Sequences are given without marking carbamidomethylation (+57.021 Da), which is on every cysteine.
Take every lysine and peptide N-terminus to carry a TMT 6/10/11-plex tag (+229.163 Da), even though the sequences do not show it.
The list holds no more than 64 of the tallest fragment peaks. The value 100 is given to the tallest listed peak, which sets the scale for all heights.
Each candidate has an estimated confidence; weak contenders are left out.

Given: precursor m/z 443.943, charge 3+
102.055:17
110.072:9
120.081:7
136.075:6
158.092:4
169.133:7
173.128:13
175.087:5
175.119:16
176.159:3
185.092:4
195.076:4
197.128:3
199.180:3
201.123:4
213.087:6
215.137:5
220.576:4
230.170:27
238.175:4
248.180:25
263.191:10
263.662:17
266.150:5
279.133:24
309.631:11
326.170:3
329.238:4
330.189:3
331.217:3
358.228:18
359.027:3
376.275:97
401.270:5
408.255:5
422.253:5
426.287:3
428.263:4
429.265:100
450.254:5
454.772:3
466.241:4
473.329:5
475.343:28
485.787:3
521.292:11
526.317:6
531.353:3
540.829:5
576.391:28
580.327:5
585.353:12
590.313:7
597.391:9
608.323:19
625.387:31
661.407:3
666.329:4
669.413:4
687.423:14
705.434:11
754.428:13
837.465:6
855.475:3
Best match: QAPVETVK
Est. probability: 0.99
Modified residues: only the fixed ones | Calculated monoisotopic mass: 1328.8069 Da | Explained intensity: 61% | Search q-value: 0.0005 | Neutral mass: 1328.807 Da | Residues the ladder does not order: none
Ion assignments: y1 +K = 376.28, y2 +V = 475.34, y2++ = 238.18, y3 +T = 576.39, y4 +E = 705.43, b1 +Q = 358.23, b2 +A = 429.27, b3 +P = 526.32, b4 +V = 625.39, b5 +E = 754.43, b6 +T = 855.48, y4-H2O = 687.42, b6-H2O = 837.47, a2 = 401.27, a4 = 597.39, internal PV-CO = 169.13, internal TV-CO = 173.13, internal PV = 197.13, internal TV = 201.12, internal PVE = 326.17, immonium E = 102.06, intact tag = 230.17

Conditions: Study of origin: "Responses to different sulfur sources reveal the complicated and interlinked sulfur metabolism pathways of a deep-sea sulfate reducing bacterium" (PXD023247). Species of origin: Oceanidesulfovibrio marinus. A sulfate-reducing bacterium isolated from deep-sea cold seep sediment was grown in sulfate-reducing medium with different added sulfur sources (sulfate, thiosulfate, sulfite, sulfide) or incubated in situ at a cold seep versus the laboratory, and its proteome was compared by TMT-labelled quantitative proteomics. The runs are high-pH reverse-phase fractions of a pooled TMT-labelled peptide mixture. Recorded for this sample: run type: fraction series; strain: CS1; material: cells. Protein digestion was performed with trypsin. Instrument: Q Exactive Plus, HCD.